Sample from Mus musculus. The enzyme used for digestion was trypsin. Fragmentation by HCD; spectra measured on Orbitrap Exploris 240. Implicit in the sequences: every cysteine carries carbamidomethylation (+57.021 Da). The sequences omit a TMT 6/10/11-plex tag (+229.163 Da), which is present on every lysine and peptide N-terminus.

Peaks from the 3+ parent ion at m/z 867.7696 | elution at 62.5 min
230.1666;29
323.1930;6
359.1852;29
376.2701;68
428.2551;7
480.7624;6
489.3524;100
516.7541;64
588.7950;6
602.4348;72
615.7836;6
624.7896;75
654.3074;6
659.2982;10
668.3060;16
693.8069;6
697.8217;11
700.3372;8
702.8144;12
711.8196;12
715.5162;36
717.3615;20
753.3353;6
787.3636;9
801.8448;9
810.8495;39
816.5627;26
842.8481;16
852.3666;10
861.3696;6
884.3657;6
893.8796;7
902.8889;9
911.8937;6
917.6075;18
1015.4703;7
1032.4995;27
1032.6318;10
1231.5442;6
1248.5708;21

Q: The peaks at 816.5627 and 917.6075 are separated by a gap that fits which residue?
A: The gap equals 101.0448 and corresponds to threonine (T), which has a residue mass of 101.0477.

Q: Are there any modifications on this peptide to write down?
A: Reportable modification: yes; oxidation on M12.

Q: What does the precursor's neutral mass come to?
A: A neutral mass of 2600.287 Da follows from (m/z − 1.00728) × 3.

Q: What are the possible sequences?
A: ERSDSLDTDSSM[+15.9949]DTTLILK
Certainty: almost certain
Alternatives: none in contention

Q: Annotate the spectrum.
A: 230.17 is tag ion, 359.19 is b4++, 376.27 is y1, 489.35 is y2, 516.75 is b7++, 602.43 is y3, 615.78 is b9-H2O++, 624.79 is b9++, 659.30 is b10-H2O++, 668.31 is b10++, 700.34 is b4-NH3, 702.81 is b11-H2O++, 711.82 is b11++, 715.52 is y4, 717.36 is b4, 787.36 is b5-NH3, 816.56 is y5, 842.85 is b13++, 884.37 is b14-H2O++, 917.61 is y6, 1015.47 is b7-NH3, 1032.50 is b7, 1032.63 is y7, 1231.54 is b9-NH3, 1248.57 is b9

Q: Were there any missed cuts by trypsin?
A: Missed cleavage count: 1; located after R2.